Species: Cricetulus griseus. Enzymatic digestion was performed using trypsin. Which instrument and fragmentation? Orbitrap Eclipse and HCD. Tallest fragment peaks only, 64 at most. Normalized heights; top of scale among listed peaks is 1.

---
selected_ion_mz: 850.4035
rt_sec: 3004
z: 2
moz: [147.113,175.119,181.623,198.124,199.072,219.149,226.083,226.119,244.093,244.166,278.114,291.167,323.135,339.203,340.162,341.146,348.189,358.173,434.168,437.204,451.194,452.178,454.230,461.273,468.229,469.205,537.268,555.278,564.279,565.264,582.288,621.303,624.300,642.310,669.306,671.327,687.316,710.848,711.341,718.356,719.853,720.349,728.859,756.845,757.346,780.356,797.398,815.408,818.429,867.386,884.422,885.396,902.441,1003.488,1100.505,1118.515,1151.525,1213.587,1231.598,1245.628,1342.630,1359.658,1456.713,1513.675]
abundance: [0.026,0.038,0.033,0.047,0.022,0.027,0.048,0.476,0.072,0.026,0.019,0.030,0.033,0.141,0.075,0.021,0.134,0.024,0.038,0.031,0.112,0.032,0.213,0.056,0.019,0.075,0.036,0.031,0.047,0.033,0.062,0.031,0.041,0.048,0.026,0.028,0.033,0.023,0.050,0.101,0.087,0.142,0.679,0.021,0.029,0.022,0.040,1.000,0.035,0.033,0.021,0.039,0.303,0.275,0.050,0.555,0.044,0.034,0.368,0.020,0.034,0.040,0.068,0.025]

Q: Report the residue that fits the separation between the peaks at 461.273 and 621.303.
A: Measured gap 160.030 versus residue mass 160.031: a match to cysteine (C) with carbamidomethylation.

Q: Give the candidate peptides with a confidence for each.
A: ENPQLDTSPPC[Carbamidomethyl]LGGSK
Confidence: secure

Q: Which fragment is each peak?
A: y1 +K at 147.11; y3 +GS at 291.17; y4 +G at 348.19; y5 +L at 461.27; y6 +C[Carbamidomethyl] at 621.30; y7 +P at 718.36; y8 +P at 815.41; y9 +S at 902.44; y10 +T at 1003.49; y11 +D at 1118.52; y12 +L at 1231.60; y13 +Q at 1359.66; y14 +P at 1456.71; y14^2+ at 728.86; b2 +EN at 244.09; b3 +P at 341.15; b4 +Q at 469.21; b5 +L at 582.29; b8 +DTS at 885.40; y8-18 at 797.40; y9-18 at 884.42; y11-18 at 1100.51; y12-18 at 1213.59; y13-17 at 1342.63; y13-18^2+ at 671.33; y14-18^2+ at 719.85; y14-17^2+ at 720.35; b2-18 at 226.08; b3-18 at 323.14; b4-18 at 451.19; b4-17 at 452.18; b5-18 at 564.28; b5-17 at 565.26; b7-18 at 780.36; b8-18 at 867.39; internal PQ-28 at 198.12; internal PQ at 226.12; internal PQL at 339.20; internal NPQ at 340.16; internal PQLD at 454.23; internal PPC[Carbamidomethyl]L at 468.23; internal PQLDT at 555.28; internal PQLDTS at 642.31

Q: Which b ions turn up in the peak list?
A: b2, b3, b4, b5 and b8.

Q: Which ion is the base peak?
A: m/z 815.408 is due to y8, that is, the last 8 residues (PPCLGGSK), charge 1+.